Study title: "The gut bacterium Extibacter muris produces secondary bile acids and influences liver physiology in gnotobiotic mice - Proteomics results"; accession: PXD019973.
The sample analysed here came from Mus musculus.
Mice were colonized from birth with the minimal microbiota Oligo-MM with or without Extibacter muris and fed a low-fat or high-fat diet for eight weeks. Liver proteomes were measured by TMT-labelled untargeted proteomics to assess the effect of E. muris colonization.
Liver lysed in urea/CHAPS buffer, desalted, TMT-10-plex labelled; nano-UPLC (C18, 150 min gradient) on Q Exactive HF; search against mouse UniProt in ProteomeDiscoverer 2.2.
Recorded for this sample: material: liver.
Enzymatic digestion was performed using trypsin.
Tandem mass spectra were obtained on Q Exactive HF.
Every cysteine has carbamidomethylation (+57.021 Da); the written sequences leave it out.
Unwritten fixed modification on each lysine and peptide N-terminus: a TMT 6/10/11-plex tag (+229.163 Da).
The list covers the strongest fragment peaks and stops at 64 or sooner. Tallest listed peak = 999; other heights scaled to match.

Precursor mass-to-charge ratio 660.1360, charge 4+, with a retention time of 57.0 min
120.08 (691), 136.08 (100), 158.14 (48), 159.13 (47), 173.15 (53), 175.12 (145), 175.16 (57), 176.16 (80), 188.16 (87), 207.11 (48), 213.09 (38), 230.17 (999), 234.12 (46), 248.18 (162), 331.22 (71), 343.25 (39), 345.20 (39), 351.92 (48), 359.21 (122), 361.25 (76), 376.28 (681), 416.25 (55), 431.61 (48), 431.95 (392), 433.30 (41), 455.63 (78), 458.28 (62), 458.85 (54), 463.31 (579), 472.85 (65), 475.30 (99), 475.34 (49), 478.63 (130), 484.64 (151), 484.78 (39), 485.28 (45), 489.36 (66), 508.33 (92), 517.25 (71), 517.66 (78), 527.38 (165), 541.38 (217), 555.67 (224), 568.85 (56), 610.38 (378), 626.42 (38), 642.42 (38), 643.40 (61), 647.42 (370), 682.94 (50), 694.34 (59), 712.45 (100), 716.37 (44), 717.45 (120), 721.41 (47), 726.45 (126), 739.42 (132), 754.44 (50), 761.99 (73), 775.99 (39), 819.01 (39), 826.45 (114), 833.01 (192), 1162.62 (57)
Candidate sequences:
1. KKHPDASVNFSEFSK (99%)
PTMs: only the fixed ones
Monoisotopic mass: 2636.5098 Da
Share of listed intensity explained: 67%
Precursor neutral mass: 2636.515 Da
Explained peaks:
* 120.08 = imm F
* 213.09 = PD internal
* 230.17 = whole tag
* 361.25 = b3+++
* 376.28 = y1+
* 431.95 = b5+++
* 455.63 = b6+++
* 463.31 = y2+
* 472.85 = b2++
* 484.64 = b7+++
* 517.66 = b8+++
* 541.38 = b3++
* 555.67 = b9+++
* 610.38 = y3+
* 647.42 = b5++
* 682.94 = b6++
* 717.45 = b7-H2O++
* 721.41 = y4-H2O+
* 726.45 = b7++
* 739.42 = y4+
* 775.99 = b8++
* 826.45 = y5+
* 833.01 = b9++